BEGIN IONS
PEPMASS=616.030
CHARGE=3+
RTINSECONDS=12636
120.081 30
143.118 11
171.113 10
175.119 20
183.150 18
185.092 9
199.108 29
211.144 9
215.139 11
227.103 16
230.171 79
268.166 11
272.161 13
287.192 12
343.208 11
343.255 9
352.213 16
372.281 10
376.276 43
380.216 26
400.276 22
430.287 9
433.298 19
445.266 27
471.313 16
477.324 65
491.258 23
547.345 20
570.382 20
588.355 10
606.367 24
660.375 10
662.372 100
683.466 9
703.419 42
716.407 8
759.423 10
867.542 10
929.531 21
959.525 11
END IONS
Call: [+229.1629]-GLFDPLGLTPETK[+229.1629] (99%)
Mods: a TMT 6/10/11-plex tag on the N-terminus and a TMT 6/10/11-plex tag on K13; Elemental formula: C80[13C]8H142N16[15N]2O24; Calculated monoisotopic mass: 1845.0653 Da; Backbone bonds with an ion: 10 of 12; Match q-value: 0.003; Specificity: one end was not made by the enzyme; Stretches of unproven order: L6-G7, L8-T9
Annotated peaks:
| m/z | ion |
|---|---|
| 376.276 | y1 |
| 477.324 | y2 |
| 606.367 | y3 |
| 703.419 | y4 |
| 352.213 | y4^2 |
| 287.192 | b1 |
| 400.276 | b2 |
| 547.345 | b3 |
| 662.372 | b4 |
| 759.423 | b5 |
| 929.531 | b7 |
| 588.355 | y3-H2O |
| 343.208 | y4-H2O^2 |
| 372.281 | a2 |
| 143.118 | int. LG-CO |
| 171.113 | int. LG |
| 183.150 | int. PL-CO |
| 199.108 | int. TP |
| 211.144 | int. PL |
| 215.139 | int. LT |
| 227.103 | int. PE |
| 268.166 | int. PLG |
| 272.161 | int. GLT |
| 120.081 | imm F |
| 230.171 | intact tag |

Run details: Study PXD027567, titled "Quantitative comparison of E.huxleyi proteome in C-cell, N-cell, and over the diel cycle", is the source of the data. This one is from Emiliania huxleyi. The peptides come from proteins digested with trypsin. For these measurements the instrument was Q Exactive HF and fragmentation was done by HCD.